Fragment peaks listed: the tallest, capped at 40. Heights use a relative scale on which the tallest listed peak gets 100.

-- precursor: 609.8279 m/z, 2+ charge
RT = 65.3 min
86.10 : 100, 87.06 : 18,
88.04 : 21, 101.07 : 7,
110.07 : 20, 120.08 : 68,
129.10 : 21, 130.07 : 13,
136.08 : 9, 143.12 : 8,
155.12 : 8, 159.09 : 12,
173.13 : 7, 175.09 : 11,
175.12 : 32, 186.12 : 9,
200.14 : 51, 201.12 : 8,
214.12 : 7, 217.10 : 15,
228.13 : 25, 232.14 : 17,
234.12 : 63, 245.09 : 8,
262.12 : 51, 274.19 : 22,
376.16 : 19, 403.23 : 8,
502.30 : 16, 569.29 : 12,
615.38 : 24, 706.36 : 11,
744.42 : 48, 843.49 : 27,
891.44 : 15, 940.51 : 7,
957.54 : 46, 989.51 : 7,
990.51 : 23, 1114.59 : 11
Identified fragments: 86.10 imm L/I; 87.06 a1; 120.08 imm F; 175.12 y1; 186.12 internal-NV-CO; 214.12 internal-NV; 234.12 a2; 245.09 b2-NH3; 262.12 b2; 274.19 y2; 376.16 b3; 403.23 y3; 502.30 y4; 615.38 y5; 744.42 y6; 843.49 y7; 940.51 y8-NH3; 957.54 y8
Match: NFNVELVEVR
Chance of being right: 99%
PTMs: none; Calculated monoisotopic mass: 1217.6404 Da; Precursor error: +0.7 ppm; Matched intensity: 63%; Cleavages seen: 8 of 9; Source protein: Sigma-54 factor interaction domain-containing protein (MXAN_7393, Q1CVS3); Residues: 38-47; Species: Myxococcus xanthus; Order not fixed by the main ion series: N1-F2

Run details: Organism(s): Myxococcus xanthus DK 1622. Experimental condition: strain: DK1622 derivative. The protein sample was treated with trypsin for digestion. Mass spectrometer used: Q Exactive.